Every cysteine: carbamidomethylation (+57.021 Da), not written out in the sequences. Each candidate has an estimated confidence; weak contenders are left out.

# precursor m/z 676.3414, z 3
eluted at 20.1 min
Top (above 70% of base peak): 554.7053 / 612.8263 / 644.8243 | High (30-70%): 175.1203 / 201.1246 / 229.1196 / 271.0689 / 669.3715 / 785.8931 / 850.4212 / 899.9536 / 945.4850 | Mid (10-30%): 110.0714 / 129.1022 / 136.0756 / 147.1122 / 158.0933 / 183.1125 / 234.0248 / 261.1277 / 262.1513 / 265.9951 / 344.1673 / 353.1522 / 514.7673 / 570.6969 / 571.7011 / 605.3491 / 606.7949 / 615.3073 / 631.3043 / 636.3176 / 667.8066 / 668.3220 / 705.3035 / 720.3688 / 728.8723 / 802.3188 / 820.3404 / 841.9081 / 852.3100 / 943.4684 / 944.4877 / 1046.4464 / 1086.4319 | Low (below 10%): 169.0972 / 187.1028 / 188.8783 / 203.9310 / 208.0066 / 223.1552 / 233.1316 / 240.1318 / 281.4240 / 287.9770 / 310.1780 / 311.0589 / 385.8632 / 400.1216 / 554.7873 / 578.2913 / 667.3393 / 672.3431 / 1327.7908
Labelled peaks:
y1	175.1203
y2	262.1513
y6	705.3035
y6^2+	353.1522
y11^2+	615.3073
y13^2+	728.8723
y14^2+	785.8931
y15^2+	850.4212
y16^2+	899.9536
b2	229.1196
y1-NH3	158.0933
y11-NH3^2+	606.7949
y13-NH3^2+	720.3688
y15-NH3^2+	841.9081
b3-H2O	310.1780
a2	201.1246
Interpretation: EVVENNLPLRSAPGCESR, 0.90
Mods: only the fixed ones | Molecular formula: C83H139N27O30S | Intensity explained: 31% | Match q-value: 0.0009 | Precursor neutral mass: 2026.002 Da | Residues whose order the peaks leave open: E1-V2, N6-L7, P8-A12, P13-E16

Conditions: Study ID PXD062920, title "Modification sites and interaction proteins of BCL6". The sample material stems from Homo sapiens. Proteins were digested with trypsin. Mass spectrometer Orbitrap Fusion Lumos, fragmentation HCD.